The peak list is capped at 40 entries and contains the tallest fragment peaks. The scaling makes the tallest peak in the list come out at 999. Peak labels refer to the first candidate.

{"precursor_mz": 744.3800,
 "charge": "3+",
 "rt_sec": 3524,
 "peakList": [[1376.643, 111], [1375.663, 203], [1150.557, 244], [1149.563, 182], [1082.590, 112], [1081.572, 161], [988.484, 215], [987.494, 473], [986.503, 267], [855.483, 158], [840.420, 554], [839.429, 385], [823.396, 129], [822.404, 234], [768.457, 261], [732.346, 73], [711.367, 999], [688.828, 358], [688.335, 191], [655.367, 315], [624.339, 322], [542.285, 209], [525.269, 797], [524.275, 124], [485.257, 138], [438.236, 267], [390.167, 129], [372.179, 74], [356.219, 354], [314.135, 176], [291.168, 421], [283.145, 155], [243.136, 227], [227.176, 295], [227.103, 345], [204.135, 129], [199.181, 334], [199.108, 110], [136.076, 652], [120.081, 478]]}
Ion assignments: y2 = 204.14; y3 = 291.17; y4 = 438.24; y5 = 525.27; y6 = 624.34; y7 = 711.37; y8 = 840.42; y9 = 987.49; y10 = 1150.56; y12 = 1376.64; y12++ = 688.83; y13++ = 732.35; b2 = 227.18; b3 = 356.22; b6 = 655.37; b7 = 768.46; b8 = 855.48; b10 = 1081.57; y8-H2O = 822.40; y8-NH3 = 823.40; a2 = 199.18; PE-CO internal = 199.11; PE internal = 227.10; LE internal = 243.14; SPE internal = 314.14; ELE internal = 372.18; PEY internal = 390.17; immonium F = 120.08; immonium Y = 136.08
Ranking:
* ILELEGISPEYFQ(deam)SVSFSGK (prob. 0.65)
* ILELEGISPEYFQSVSFSGK selected as M+1 (prob. 0.35)
The 1 Da shift has two readings: isotope or deamidation.
From protein: MAP3K12-binding inhibitory protein 1 (MBIP, Q9NS73) | Protein positions: 282-301 | Organism: Homo sapiens | Observed mass: 2230.118 Da

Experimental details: Species sampled: Homo sapiens. Digestion: trypsin. The method of fragmentation was HCD.